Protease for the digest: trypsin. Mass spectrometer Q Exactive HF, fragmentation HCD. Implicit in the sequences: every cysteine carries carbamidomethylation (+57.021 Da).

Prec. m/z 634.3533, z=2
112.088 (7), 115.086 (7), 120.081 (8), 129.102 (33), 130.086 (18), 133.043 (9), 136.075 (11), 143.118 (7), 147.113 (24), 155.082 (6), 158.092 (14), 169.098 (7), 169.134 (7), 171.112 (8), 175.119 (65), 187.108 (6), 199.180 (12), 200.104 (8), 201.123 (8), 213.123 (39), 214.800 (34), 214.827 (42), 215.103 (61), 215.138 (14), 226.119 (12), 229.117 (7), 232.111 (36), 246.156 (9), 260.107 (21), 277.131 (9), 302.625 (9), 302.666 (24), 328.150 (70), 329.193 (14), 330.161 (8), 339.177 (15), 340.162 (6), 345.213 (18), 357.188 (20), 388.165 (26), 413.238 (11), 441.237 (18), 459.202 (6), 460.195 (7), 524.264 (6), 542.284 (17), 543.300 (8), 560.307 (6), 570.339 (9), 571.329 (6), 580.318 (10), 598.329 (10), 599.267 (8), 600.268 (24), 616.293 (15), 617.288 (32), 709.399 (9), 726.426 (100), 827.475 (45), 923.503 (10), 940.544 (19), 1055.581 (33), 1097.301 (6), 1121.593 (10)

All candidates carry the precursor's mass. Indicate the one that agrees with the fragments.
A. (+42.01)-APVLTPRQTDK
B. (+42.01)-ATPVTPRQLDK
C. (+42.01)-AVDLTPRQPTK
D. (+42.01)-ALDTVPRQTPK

Candidate C. Number of matched b and y ions: 2 for A, 3 for B, 11 for C and 6 for D.

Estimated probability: 0.99
Assigned peaks: 726.426 [y6], 328.150 [b3], 827.475 [y7], 213.123 [b2], 129.102 [y1-18], 1055.581 [y9], 147.113 [y1], 345.213 [y3], 130.086 [y1-17], 441.237 [b4], 542.284 [b5], 413.238 [a4], 1121.593 [b10], 580.318 [int(PRQPT)], 923.503 [b8], 709.399 [y6-17], 112.088 [immonium R-17], 524.264 [b5-18]